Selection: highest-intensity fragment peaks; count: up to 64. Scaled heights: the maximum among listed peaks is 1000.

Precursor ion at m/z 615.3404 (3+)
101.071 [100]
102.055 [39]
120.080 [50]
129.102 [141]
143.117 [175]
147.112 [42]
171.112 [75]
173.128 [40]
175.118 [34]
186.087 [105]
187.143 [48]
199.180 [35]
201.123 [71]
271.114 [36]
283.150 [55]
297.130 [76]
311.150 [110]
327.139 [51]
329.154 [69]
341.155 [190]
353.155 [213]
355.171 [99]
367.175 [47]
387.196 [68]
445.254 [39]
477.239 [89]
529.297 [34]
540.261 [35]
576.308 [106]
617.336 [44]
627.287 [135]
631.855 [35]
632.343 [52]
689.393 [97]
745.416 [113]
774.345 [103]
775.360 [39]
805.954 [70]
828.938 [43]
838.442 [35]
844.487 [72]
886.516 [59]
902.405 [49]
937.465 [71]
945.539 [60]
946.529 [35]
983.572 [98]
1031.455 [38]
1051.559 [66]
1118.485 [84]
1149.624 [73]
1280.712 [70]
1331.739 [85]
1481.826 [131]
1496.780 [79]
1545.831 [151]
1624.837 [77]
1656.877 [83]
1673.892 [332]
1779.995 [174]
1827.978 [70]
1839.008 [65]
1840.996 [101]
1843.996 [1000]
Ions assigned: immonium Q = 101.071, y1-H2O = 129.102, a2 = 143.117, y1 = 147.112, b2 = 171.112, y15-NH3(2+) = 828.938, b11-H2O = 1149.624, y12 = 1331.739, y14 = 1545.831, y15-NH3 = 1656.877, y15 = 1673.892, precursor = 1843.996
Proposed peptide: GLQDVLRTNLGPKGTM(+15.99)K 90%
Formula: C78H138N24O25S
Calculated mass: 1842.9986 Da
Error: +0.4 ppm
Share of listed intensity explained: 37%
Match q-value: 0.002
Precursor neutral mass: 1842.999 Da
Stretches of unproven order: G1-L2, D4-V5, L6-M16

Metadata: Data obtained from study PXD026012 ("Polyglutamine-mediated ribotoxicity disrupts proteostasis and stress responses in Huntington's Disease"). The study covers Homo sapiens and Mus musculus. Polysome or detergent-resistant aggregate proteins precipitated with methanol-chloroform, reduced, alkylated and trypsin digested in urea. Peptides were separated by nanoLC on a C18 EASY-Spray column and analysed by data-dependent MS/MS on a Q Exactive Plus or Orbitrap Elite. Experimental condition: method: HCD, Orbitrap MS/MS peak list (MaxQuant). Proteolysis: trypsin. These are deconvoluted peaks, so an ion of higher charge, the precursor included, can appear at its 1+ m/z.